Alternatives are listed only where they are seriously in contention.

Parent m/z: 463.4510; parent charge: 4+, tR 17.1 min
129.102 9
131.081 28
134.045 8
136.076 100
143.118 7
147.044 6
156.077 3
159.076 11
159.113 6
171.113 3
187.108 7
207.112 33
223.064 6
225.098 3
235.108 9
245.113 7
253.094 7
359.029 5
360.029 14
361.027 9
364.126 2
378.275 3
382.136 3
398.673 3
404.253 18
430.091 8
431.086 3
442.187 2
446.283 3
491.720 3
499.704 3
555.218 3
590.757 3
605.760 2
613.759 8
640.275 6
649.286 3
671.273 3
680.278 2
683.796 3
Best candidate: YASAVEDHYKDDHSVD
Match probability: 35%
Alternative assignments: nothing close
Precursor neutral mass: 1849.775 Da
Fragment matches:
129.102 9 ?
131.081 28 int(AS-CO)
134.045 8 y1
136.076 100 imm(Y)
143.118 7 int(AV-CO)
147.044 6 ?
156.077 3 ?
159.076 11 int(AS)
159.113 6 int(SV-CO)
171.113 3 int(AV)
187.108 7 int(SV)
207.112 33 a2
223.064 6 ?
225.098 3 int(HS)
235.108 9 b2
245.113 7 ?
253.094 7 int(DH)
359.029 5 ?
360.029 14 ?
361.027 9 ?
364.126 2 int(EDH-H2O)
378.275 3 ?
382.136 3 int(EDH)
398.673 3 ?
404.253 18 ?
430.091 8 ?
431.086 3 ?
442.187 2 ?
446.283 3 ?
491.720 3 ?
499.704 3 ?
555.218 3 ?
590.757 3 ?
605.760 2 ?
613.759 8 ?
640.275 6 b11 2+
649.286 3 ?
671.273 3 y11-H2O 2+
680.278 2 y11 2+
683.796 3 ?

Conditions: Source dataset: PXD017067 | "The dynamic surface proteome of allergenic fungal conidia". Experimental condition: material: resting conidia. Proteins were subjected to digestion with trypsin. Measured on Q Exactive.